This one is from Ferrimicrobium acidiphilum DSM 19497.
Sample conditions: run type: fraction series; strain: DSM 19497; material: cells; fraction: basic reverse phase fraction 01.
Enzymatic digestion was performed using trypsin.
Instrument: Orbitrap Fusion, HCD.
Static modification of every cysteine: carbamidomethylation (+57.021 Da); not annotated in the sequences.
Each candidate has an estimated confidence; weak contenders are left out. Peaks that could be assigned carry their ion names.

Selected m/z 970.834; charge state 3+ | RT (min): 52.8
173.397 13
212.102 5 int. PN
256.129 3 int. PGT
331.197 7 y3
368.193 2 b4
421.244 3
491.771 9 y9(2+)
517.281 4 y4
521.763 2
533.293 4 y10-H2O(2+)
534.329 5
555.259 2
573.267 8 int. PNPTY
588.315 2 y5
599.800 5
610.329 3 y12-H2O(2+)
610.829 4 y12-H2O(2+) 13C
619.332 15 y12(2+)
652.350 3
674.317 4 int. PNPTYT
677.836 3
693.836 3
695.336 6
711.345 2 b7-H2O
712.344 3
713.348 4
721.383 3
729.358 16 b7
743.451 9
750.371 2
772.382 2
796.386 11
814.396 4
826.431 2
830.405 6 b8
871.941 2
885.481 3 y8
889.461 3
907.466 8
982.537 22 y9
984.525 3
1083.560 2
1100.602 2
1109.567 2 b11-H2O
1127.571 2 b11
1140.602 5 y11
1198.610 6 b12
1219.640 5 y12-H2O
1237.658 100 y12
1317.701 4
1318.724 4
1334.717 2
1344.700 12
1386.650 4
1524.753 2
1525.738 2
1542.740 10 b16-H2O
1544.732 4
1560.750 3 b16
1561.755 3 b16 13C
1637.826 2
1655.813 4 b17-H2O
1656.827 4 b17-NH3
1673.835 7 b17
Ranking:
  GVPNPTYTPSLASSSTIPGTPPTVAWPSK (prob. 0.90)
Chemical formula: C132H204N32O42; Share of listed intensity explained: 65%; Protein: D-alanyl-D-alanine carboxypeptidase (FEAC_08450, A0A0D8FWD0); Protein positions: 51-79; Measured neutral mass: 2909.480 Da; Order not shown by the fragments: G1-N4, P5-Y7, P9-L11, S13-T16, G19-T20, P22-V24, P27-K29